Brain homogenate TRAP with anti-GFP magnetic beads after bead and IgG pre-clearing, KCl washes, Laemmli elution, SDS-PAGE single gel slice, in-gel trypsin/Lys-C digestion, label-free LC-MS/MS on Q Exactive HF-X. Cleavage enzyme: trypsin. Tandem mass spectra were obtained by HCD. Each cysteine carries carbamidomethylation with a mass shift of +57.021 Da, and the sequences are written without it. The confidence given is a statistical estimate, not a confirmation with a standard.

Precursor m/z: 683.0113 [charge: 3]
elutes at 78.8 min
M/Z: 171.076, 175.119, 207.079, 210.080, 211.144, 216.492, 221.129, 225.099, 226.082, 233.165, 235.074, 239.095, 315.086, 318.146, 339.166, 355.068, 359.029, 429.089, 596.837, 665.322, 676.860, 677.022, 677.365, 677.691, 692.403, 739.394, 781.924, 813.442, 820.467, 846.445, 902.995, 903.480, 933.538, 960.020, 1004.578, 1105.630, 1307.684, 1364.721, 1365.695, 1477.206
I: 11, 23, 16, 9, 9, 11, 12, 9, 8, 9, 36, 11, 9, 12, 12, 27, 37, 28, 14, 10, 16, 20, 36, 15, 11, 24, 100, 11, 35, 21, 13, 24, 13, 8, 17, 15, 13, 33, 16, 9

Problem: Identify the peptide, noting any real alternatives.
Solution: M[Oxidation]SSTFIGN[Deamidated]STAIQELFKR [98%]

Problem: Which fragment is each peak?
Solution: {"171.076": "b_2-CH4SO", "175.119": "y_1", "207.079": "a_2", "235.074": "b_2", "596.837": "y_10^2+", "692.403": "y_5", "739.394": "y_13^2+", "820.467": "y_6", "933.538": "y_7", "1004.578": "y_8", "1105.630": "y_9", "1307.684": "y_11", "1364.721": "y_12"}

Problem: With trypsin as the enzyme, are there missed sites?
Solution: Missed sites: 1, after K17.

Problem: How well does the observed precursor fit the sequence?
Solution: A theoretical m/z of 683.0103 puts the error at +1.4 ppm.

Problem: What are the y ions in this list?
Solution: y1, y5, y6, y7, y8, y9, y10, y11, y12 and y13.